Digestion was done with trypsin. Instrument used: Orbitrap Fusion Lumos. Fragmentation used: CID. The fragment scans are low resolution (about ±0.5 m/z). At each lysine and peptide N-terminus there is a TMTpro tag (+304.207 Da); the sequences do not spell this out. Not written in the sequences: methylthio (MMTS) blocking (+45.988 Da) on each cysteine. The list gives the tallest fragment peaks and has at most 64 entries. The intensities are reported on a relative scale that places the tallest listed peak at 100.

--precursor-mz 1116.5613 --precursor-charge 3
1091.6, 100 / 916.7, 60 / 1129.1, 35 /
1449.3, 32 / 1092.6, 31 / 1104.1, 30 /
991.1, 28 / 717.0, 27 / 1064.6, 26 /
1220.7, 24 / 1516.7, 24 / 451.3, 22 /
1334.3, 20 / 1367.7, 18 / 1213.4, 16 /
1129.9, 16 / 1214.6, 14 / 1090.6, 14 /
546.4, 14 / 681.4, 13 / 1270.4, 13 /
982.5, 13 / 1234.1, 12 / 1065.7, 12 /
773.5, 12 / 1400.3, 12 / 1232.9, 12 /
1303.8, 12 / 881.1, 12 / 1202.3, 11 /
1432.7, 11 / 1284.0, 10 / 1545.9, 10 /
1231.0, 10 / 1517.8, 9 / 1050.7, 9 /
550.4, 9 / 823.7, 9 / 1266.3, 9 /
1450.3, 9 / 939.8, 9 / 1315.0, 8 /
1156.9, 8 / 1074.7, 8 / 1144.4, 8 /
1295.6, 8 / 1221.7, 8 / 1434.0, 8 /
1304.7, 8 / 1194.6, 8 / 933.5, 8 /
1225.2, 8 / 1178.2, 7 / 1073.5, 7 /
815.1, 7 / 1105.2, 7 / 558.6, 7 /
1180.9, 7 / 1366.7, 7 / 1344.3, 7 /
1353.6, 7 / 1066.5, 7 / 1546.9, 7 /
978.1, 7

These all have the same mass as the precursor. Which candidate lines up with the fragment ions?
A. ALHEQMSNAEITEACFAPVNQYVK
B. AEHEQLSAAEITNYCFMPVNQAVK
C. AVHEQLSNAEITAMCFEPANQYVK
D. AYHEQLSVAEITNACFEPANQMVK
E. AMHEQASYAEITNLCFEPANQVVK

Answer D: AYHEQLSVAEITNACFEPANQMVK. b and y ions with a match: 5 for A, 5 for B, 5 for C, 25 for D and 4 for E.

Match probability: 0.99
Matched peaks: {"y1": 451.3, "y2": 550.4, "y3": 681.4, "y7": 1091.6, "y7++": 546.4, "y8": 1220.7, "y9": 1367.7, "y10": 1516.7, "b5": 933.5, "b9": 1303.8, "b10": 1432.7, "b10++": 717.0, "b11": 1545.9, "b11++": 773.5, "b13++": 881.1, "b14++": 916.7, "b15++": 991.1, "b16++": 1064.6, "b17++": 1129.1, "b19++": 1213.4, "b20++": 1270.4, "b21++": 1334.3, "b23++": 1449.3, "b12-H2O++": 815.1, "y7 iso1": 1092.6, "y8 iso1": 1221.7, "b9 iso1": 1304.7, "y10 iso1": 1517.8, "b11 iso1": 1546.9}